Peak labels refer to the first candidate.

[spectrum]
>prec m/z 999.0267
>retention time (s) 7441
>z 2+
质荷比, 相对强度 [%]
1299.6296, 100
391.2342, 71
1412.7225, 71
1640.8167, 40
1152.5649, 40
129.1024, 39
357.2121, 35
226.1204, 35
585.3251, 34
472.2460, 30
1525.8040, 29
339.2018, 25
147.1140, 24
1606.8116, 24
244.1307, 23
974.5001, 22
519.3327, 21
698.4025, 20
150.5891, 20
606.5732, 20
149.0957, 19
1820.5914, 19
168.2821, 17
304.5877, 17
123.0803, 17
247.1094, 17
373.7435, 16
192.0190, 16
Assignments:
ion	m/z
y1	147.1140
y3	391.2342
y4	519.3327
y9	1152.5649
y10	1299.6296
y11	1412.7225
y12	1525.8040
y13	1640.8167
b2	244.1307
b3	357.2121
b4	472.2460
b5	585.3251
b6	698.4025
b8	974.5001
b13	1606.8116
y1-H2O	129.1024
b2-H2O	226.1204
b3-H2O	339.2018
Matches:
* DKIDLLFEENNFKPFK | near certain, 99%
PTMs: none
Theoretical neutral mass: 1996.0306 Da
Precursor error: +4.1 ppm
Matched intensity: 79%
From protein: Rotenone-insensitive NADH-ubiquinone oxidoreductase, mitochondrial (NDI1, P32340)
Protein positions: 425-440
Organism: Saccharomyces cerevisiae
Neutral mass: 1996.039 Da
Order not shown by the fragments: D1-K2, E9-F12, P14-F15

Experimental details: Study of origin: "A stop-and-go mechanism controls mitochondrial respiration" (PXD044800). The sample under study is from Saccharomyces cerevisiae. Recorded for this sample: material: mitochondria. Cleavage enzyme: trypsin. Instrument = Orbitrap Exploris 480.